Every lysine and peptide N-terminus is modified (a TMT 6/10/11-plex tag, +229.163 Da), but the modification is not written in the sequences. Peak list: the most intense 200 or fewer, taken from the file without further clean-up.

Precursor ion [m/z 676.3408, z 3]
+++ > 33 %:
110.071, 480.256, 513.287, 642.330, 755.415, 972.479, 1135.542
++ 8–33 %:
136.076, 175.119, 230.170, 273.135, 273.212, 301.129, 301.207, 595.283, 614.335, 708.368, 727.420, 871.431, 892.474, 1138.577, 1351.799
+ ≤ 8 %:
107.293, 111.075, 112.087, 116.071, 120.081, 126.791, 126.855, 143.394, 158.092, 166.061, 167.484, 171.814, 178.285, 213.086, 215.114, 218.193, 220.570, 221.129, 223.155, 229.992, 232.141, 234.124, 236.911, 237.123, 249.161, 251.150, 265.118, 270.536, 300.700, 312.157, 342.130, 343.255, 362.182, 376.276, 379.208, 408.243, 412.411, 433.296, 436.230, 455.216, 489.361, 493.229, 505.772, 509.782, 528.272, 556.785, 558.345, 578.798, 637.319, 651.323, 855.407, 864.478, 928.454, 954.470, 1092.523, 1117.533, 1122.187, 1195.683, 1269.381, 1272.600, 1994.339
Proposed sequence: APDELHYTYLDTFGR, probability 0.99
Molecular formula: C90[13C]4H136N21[15N]O28 | Calculated monoisotopic mass: 2025.9999 Da | Mass error: +0.3 ppm | Protein: Dolichyl-diphosphooligosaccharide--protein glycosyltransferase subunit 1 (RPN1, E2RQ08) | Residues: 392-406 | Neutral mass: 2026.001 Da | Order taken from the database: P2-D3
Peak labels: 175.12: y1; 232.14: y2; 379.21: y3; 480.26: y4; 595.28: y5; 708.37: y6; 871.43: y7; 972.48: y8; 1135.54: y9; 1272.60: y10; 301.21: b1; 513.29: b3; 642.33: b4; 755.42: b5; 892.47: b6; 528.27: b7 2+; 578.80: b8 2+; 158.09: y1-NH3; 215.11: y2-NH3; 362.18: y3-NH3; 954.47: y8-H2O; 1117.53: y9-H2O; 1138.58: b8-H2O; 651.32: b9-H2O 2+; 273.21: a1; 614.34: a4; 727.42: a5; 864.48: a6; 213.09: internal PD; 223.16: internal LH-CO; 237.12: internal YT-CO; 251.15: internal LH; 265.12: internal YT; 273.14: internal HY-CO; 301.13: internal HY; 342.13: internal PDE; 455.22: internal PDEL; 493.23: internal TYLD; 110.07: imm. H; 112.09: imm. R-NH3; 120.08: imm. F; 136.08: imm. Y; 230.17: whole tag; 111.08: imm. H isotope

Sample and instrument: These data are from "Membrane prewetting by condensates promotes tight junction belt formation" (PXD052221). The sample originates from Canis lupus familiaris. Experimental condition: strain: MDCK-II. Proteins were cut into peptides with trypsin. Instrument: Orbitrap Fusion Lumos.